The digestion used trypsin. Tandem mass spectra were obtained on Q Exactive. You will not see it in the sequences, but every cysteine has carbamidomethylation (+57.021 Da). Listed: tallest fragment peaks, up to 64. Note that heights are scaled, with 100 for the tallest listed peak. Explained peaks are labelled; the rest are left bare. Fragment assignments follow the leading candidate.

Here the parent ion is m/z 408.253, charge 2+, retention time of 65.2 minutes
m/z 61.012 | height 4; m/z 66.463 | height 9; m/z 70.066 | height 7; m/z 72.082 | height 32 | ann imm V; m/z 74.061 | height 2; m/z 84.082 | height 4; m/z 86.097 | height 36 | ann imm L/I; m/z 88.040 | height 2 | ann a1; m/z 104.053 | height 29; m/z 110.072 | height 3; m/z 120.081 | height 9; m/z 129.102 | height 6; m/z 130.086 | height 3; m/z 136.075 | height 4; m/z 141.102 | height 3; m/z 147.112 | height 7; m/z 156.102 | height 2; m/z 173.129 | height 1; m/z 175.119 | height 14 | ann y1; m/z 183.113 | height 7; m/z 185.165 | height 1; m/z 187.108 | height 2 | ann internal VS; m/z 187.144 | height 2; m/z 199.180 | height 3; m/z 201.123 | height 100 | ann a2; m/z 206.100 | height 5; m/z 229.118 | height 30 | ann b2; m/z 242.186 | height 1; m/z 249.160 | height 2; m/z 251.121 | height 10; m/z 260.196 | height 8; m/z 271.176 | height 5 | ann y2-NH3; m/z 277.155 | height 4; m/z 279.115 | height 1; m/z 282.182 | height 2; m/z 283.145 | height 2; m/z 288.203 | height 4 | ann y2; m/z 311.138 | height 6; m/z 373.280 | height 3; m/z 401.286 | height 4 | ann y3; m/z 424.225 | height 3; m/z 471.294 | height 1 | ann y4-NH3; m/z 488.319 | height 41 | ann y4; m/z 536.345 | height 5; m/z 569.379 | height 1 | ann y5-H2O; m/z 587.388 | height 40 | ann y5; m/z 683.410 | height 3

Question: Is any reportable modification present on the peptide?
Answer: No, nothing to report.

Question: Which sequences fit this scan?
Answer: DLVSLIR (0.98)

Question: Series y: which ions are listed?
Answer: y1, y2, y3, y4 and y5.